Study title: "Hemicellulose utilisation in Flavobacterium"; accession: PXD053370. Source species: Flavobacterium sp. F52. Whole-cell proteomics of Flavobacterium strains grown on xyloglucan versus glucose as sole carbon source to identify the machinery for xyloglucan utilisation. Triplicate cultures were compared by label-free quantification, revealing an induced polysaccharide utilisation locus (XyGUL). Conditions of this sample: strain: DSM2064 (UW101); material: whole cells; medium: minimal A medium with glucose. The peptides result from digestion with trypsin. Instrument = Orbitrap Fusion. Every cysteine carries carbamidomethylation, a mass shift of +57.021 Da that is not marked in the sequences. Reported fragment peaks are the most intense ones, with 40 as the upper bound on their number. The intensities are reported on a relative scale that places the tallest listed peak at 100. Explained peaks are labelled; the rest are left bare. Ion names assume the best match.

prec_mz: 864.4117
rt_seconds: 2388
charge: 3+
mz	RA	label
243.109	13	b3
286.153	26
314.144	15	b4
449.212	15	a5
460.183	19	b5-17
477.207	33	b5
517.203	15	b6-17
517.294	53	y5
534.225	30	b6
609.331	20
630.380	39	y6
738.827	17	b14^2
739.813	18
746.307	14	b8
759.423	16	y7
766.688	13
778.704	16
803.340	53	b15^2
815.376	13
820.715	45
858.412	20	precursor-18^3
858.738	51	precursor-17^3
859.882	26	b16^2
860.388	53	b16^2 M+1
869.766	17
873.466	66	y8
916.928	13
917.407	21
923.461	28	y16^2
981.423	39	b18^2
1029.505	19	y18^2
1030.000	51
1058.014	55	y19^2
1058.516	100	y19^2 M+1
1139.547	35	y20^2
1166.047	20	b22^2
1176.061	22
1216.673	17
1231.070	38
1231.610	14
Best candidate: GANAYGPDPKNEFDELNEIGKAEL
Posterior probability: 0.99
Runners-up: none
Chemical formula: C113H171N29O41
Bonds covered: 12 of 23
Order taken from the database: G1-N3, P7-D8, P9-D14, G20-A22, E23-L24